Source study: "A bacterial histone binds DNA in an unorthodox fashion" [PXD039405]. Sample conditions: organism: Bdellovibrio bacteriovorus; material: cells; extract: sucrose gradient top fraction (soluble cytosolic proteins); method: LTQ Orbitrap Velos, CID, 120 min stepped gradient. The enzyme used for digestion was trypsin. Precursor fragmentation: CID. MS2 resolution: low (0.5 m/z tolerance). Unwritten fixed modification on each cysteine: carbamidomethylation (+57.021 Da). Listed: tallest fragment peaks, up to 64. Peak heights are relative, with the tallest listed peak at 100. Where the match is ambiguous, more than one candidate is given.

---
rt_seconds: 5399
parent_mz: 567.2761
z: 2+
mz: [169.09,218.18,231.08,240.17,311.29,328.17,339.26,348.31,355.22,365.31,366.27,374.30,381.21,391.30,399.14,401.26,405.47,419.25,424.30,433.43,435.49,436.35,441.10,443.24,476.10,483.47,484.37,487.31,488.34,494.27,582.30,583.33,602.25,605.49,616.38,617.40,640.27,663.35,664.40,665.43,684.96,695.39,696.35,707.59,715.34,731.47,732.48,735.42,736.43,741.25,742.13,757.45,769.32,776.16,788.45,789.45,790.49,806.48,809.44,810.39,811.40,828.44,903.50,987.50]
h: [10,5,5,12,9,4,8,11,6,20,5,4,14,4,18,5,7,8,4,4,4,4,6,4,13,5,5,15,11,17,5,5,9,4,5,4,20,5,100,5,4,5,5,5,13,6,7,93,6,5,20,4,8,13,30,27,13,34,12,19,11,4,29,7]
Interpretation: DDPAAVAEFAK
Confidence: 99%
Modifications: none
Elemental formula: C50H76N12O18
Precursor error: -2.1 ppm
Species: Bdellovibrio bacteriovorus
Precursor neutral mass: 1132.538 Da
Residues whose order the peaks leave open: V6-A7
Fragment matches:
ion	m/z
y6	664.40
y7	735.42
y8	806.48
y8-H2O	788.45
y9	903.50
y3	365.31
b7	640.27
b4	399.14
y4	494.27
b4-H2O	381.21
b8	769.32
b10	987.50
y7 M+1	736.43
b2	231.08
y2	218.18
y3 M+1	366.27
y6 M+1	665.43
b3	328.17